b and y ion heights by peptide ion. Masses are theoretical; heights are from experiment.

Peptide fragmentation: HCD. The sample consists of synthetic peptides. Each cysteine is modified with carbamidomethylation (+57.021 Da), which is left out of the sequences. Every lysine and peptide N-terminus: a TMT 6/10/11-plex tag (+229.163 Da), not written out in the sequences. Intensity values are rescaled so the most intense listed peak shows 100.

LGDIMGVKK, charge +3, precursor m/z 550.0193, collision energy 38
343.254 27 b1
367.270 8 y2^2+
376.276 32 y1
400.276 9 b2
416.805 5 y3^2+
445.315 28 y4^2+
510.836 27 y5^2+
515.303 92 b3
567.378 100 y6^2+
624.891 12 y7^2+
628.387 17 b4
636.891 20 b8^2+
653.402 62 y8^2+
733.534 11 y2
759.427 13 b5
816.449 10 b6
889.624 12 y4
915.517 6 b7
1020.664 8 y5

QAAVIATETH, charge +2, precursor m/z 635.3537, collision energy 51
156.077 93 y1
257.124 12 y2
358.229 42 b1
429.266 59 b2
500.303 100 b3
599.371 56 b4
712.456 11 b5
783.493 3 b6

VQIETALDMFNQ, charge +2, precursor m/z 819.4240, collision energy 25
147.076 44 y1
261.119 100 y2
408.188 25 y3
539.228 8 y4
570.381 14 b3
699.424 31 b4
800.472 32 b5
871.509 61 b6
984.593 58 b7
1099.620 100 b8
1230.660 85 b9
1377.729 52 b10
1491.771 13 b11

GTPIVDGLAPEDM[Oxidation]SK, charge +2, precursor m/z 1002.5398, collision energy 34
287.192 36 b1
376.276 46 y1
388.239 100 b2
463.308 30 y2
485.292 3 b3
598.376 55 b4
610.343 13 y3
697.445 30 b5
725.370 5 y4
812.472 87 b6
859.448 3 y14^2+
869.493 38 b7
951.465 21 y6
982.577 42 b8
1022.503 7 y7
1053.614 42 b9
1192.608 9 y9
1279.710 3 b11
1307.635 3 y10
1394.736 9 b12
1406.703 2 y11
1616.840 2 y13

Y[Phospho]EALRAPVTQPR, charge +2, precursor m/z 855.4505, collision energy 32
175.119 32 y1
272.172 100 y2
400.230 24 y3
473.200 21 b1
501.278 40 y4
519.314 9 y9^2+
554.833 22 y10^2+
602.242 38 b2
619.354 28 y11^2+
673.280 15 b3
697.399 77 y6
719.868 29 b10^2+
768.436 70 y7
786.364 25 b4
924.537 18 y8
942.465 47 b5
1013.502 41 b6
1108.659 21 y10
1209.623 13 b8
1237.701 10 y11
1438.729 17 b10
1535.782 13 b11

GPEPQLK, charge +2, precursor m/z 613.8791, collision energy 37
287.192 42 b1
357.739 12 y4^2+
376.276 52 y1
384.244 4 b2
470.787 3 y6^2+
489.360 23 y2
513.287 82 b3
610.340 2 b4
617.418 6 y3
714.471 100 y4
738.398 20 b5
843.514 3 y5
851.482 15 b6
940.567 22 y6

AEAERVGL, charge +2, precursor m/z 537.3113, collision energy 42
132.102 33 y1
189.123 51 y2
288.192 8 y3
301.207 38 b1
393.719 85 b5^2+
430.250 79 b2
443.253 5 b6^2+
444.293 43 y4
471.764 7 b7^2+
501.287 100 b3
573.336 7 y5
630.330 74 b4
644.373 42 y6
773.415 19 y7